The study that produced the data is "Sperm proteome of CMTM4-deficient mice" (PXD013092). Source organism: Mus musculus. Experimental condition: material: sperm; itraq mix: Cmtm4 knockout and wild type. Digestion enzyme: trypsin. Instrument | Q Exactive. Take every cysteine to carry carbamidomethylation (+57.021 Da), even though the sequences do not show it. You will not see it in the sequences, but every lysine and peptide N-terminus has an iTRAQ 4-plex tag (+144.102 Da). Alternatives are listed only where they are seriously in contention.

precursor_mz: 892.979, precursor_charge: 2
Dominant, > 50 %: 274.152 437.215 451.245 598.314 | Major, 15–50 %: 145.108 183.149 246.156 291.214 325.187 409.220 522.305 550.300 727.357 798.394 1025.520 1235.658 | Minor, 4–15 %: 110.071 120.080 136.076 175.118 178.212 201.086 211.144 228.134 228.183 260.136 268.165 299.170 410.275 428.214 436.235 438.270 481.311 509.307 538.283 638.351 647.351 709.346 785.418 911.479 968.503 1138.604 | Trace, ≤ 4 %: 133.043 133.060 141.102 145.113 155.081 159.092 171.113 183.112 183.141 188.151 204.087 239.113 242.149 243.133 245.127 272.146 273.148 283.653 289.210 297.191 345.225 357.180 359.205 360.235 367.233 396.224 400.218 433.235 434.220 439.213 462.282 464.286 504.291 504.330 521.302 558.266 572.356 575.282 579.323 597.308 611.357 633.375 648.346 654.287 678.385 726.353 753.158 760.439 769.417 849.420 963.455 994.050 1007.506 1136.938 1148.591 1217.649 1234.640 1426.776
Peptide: EYLPIGGLAEFCK (confidence 99%)
Molecular formula: C77[13C]6H129N17[15N]2O22S
Calculated monoisotopic mass: 1783.9422 Da
Matched intensity: 79%
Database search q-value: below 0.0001
From protein: Aspartate aminotransferase, mitochondrial (Got2, P05202)
Organism: Mus musculus
Order not fixed by the main ion series: none
Fragment matches:
ion	m/z
y1	291.214
y2	451.245
y3	598.314
y4	727.357
y5	798.394
y6	911.479
y7	968.503
y8	1025.520
y9	1138.604
y10	1235.658
b1	274.152
b2	437.215
b3	550.300
b4	647.351
b5	760.439
y2-H2O	433.235
y2-NH3	434.220
y4-H2O	709.346
y8-H2O	1007.506
y10-H2O	1217.649
a1	246.156
a2	409.220
a3	522.305
IG internal	171.113
LP-CO internal	183.149
AE internal	201.086
LP internal	211.144
IGG internal	228.134
GLA internal	242.149
PIG internal	268.165
GGLA internal	299.170
PIGG internal	325.187
PIGGL internal	438.270
PIGGLA internal	509.307
immonium F	120.080
immonium C(cam)	133.043
immonium Y	136.076
tag ion	145.108